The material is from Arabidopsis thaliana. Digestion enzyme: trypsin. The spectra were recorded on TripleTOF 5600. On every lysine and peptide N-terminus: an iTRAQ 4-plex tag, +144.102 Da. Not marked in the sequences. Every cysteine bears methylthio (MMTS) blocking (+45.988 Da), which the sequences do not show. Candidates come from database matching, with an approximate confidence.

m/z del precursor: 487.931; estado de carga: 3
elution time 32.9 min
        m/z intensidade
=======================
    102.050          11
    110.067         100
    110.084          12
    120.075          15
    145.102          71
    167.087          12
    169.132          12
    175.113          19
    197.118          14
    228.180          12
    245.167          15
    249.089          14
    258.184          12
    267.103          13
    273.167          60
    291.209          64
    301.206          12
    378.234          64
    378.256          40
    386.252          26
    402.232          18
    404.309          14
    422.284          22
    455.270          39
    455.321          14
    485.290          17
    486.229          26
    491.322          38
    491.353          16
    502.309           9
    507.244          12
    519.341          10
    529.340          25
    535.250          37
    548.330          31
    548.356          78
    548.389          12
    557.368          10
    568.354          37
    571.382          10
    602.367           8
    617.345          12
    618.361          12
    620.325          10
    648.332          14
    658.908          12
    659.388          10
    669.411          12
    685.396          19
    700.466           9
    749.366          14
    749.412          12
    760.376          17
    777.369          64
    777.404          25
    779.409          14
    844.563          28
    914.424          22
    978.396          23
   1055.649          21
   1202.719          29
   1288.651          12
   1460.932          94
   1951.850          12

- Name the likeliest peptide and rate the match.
  QLCLEHGISK, very strong

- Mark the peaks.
  273.167: b1
291.209: y1
386.252: b2
455.270: y7-H2O^2+
486.229: b7^2+
491.322: y3
535.250: b3
548.356: y4
648.332: b4
777.369: b5
914.424: b6

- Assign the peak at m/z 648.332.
  You are looking at b4 at m/z 648.332, which corresponds to the first 4 residues (QLCL), charge 1+.

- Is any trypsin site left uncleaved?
  None.